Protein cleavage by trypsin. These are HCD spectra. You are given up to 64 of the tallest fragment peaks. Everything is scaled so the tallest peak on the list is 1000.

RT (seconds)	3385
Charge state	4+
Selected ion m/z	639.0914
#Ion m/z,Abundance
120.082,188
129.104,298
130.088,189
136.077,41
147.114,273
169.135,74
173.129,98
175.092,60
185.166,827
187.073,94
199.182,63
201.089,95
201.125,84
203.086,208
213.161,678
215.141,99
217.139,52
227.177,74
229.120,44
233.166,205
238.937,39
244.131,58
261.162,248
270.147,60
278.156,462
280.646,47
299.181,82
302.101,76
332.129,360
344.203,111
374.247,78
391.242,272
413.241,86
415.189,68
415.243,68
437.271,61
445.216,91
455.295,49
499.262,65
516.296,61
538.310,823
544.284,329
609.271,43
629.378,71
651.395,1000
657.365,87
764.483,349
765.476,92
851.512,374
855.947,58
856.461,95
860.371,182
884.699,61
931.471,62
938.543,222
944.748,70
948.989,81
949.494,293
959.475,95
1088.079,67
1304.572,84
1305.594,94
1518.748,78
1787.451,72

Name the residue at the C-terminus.
Lysine (K)

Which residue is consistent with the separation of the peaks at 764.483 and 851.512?
For a gap of 87.029, the match is serine (S), with residue mass 87.032.

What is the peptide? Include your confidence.
VLMAEIGEDLDKSDVSSLIFLMK (0.99)

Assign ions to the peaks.
120.08: imm. F
129.10: y1-H2O
130.09: y1-NH3
147.11: y1
173.13: internal SL-CO
175.09: internal MA-CO
185.17: a2
187.07: internal GE
199.18: internal LI-CO
201.09: internal AE
201.13: internal SL
203.09: internal MA
213.16: b2
227.18: internal LI
229.12: internal DL
233.17: internal IF-CO
244.13: internal DK
261.16: internal IF
278.16: y2
302.10: internal GED
332.13: internal MAE
344.20: b3
374.25: internal LIF
391.24: y3
415.24: b4
445.22: internal LMAE
538.31: y4
544.28: b5
629.38: a6
651.40: y5
657.37: b6
764.48: y6
851.51: y7
938.54: y8
948.99: y17^2

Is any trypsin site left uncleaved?
1 skipped, after K12.